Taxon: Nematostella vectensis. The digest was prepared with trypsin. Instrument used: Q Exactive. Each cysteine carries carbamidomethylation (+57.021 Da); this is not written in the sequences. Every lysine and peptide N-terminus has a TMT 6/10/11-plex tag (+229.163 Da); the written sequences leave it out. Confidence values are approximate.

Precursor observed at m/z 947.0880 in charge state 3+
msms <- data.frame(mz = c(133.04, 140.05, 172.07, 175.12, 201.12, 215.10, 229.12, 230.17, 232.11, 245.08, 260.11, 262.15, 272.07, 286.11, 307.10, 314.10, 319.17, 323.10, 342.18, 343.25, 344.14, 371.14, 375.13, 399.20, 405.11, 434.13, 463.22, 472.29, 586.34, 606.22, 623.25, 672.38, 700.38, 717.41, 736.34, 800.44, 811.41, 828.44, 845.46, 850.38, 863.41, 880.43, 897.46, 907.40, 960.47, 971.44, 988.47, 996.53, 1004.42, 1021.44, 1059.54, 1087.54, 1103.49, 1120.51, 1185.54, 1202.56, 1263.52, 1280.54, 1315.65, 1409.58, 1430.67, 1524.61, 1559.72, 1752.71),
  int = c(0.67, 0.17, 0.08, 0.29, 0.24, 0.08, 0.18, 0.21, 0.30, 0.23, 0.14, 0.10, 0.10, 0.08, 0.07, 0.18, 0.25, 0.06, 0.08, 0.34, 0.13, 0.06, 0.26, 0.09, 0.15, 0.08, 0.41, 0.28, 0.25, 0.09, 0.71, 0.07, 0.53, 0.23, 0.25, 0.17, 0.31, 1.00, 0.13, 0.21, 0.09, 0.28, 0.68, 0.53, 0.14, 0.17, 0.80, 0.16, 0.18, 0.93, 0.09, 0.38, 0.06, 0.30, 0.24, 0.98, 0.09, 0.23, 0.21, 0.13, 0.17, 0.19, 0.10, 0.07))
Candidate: LENNQCVDIDECVNGNICGSGSR
Match confidence: 99%
Modifications: only the fixed ones
Elemental formula: C108[13C]4H184N35[15N]O44S3
Monoisotopic mass: 2838.2534 Da
Cleavages seen: 21 of 22
Source protein: EGF-like domain-containing protein (NEMVEDRAFT_v1g182469, A7RVN4)
Residues: 131-153
Taxon: Nematostella vectensis
Peak labels:
828.44	b5
1202.56	b8
1021.44	y10
988.47	b6
623.25	y6
133.04	C(cam) immonium
700.38	b4
907.40	y9
463.22	y5
1087.54	b7
343.25	b1
811.41	b5-NH3
232.11	internal CV-CO
1120.51	y11
175.12	y1
472.29	b2
375.13	internal CVD
736.34	y7
319.17	y3
586.34	b3
1185.54	b8-NH3
201.12	internal DI-CO
1280.54	y12
245.08	internal DE
1315.65	b9
850.38	y8
230.17	intact tag
1524.61	y14
1004.42	y10-NH3
229.12	internal DI
971.44	b6-NH3
1430.67	b10
800.44	a5
405.11	internal DEC
260.11	internal CV
960.47	a6
1409.58	y13
344.14	internal DID
1559.72	b11
262.15	y2
399.20	internal NGNI
1059.54	a7
606.22	y6-NH3
1263.52	y12-NH3
215.10	internal VD
286.11	internal NGN
172.07	internal NG
1752.71	y16
672.38	a4
1103.49	y11-NH3